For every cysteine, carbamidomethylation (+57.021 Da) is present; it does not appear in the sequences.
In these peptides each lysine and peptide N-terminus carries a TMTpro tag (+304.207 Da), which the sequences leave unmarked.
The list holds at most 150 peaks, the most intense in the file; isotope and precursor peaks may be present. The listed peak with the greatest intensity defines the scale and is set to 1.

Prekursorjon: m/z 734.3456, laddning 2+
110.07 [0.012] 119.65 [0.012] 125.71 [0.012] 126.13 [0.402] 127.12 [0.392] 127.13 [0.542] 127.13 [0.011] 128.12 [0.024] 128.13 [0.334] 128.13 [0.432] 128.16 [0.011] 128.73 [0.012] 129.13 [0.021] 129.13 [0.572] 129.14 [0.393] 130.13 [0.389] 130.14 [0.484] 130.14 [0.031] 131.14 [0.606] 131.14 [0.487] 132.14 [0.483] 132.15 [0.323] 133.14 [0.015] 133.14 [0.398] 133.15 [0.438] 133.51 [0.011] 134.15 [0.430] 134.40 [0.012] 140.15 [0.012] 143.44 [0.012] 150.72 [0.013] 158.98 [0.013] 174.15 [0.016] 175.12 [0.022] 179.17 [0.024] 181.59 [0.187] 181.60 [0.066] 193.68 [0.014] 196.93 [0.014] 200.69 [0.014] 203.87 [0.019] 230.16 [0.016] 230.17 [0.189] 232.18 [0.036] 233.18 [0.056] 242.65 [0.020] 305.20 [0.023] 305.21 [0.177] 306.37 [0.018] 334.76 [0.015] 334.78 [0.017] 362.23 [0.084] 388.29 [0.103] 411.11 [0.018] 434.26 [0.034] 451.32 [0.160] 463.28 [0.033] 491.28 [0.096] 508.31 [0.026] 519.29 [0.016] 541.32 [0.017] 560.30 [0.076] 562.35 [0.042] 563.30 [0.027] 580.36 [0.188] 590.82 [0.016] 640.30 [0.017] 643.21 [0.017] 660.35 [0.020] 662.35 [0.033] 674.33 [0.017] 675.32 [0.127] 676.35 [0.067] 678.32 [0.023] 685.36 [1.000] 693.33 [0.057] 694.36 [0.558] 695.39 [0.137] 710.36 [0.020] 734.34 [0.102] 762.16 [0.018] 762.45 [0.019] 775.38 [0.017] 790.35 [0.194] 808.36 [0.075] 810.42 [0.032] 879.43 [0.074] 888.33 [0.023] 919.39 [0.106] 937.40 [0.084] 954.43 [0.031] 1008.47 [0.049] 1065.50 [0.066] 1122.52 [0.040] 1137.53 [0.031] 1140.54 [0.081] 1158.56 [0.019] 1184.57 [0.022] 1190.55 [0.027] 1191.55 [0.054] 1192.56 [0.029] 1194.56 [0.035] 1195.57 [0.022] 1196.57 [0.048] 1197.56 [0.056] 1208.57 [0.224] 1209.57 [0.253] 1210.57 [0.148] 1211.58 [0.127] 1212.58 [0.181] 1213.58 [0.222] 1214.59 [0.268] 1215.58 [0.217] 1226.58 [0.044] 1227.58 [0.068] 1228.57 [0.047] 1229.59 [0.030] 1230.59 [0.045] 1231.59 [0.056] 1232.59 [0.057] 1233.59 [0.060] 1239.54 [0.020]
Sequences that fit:
  GES[Phospho]DDEK 99%
Theoretical neutral mass: 1466.6787 Da | Explained intensity: 67% | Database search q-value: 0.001 | Neutral mass: 1466.677 Da | Residues the ladder does not order: none
Interpreted peaks: 126.13 = reporter ion, 127.12 = reporter ion, 127.13 = reporter ion, 127.13 = reporter ion, 128.12 = reporter ion, 128.13 = reporter ion, 128.13 = reporter ion, 129.13 = reporter ion, 129.13 = reporter ion, 129.14 = reporter ion, 130.13 = reporter ion, 130.14 = reporter ion, 130.14 = reporter ion, 131.14 = reporter ion, 131.14 = reporter ion, 132.14 = reporter ion, 132.15 = reporter ion, 133.14 = reporter ion, 133.14 = reporter ion, 133.15 = reporter ion, 134.15 = reporter ion, 305.21 = cleaved tag, 362.23 = b1, 451.32 = y1, 463.28 = a2, 491.28 = b2, 560.30 = b3-H3PO4, 562.35 = y2-H2O, 580.36 = y2, 675.32 = b4-H3PO4, 685.36 = parent-H3PO4++, 695.39 = y3, 734.34 = parent++, 790.35 = b5-H3PO4, 810.42 = y4, 879.43 = y5-H3PO4, 888.33 = b5, 919.39 = b6-H3PO4, 1008.47 = y6-H3PO4

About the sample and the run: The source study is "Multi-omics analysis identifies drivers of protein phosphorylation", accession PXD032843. Derived from Mus musculus. The digestion used trypsin. Note that fragmentation was by HCD.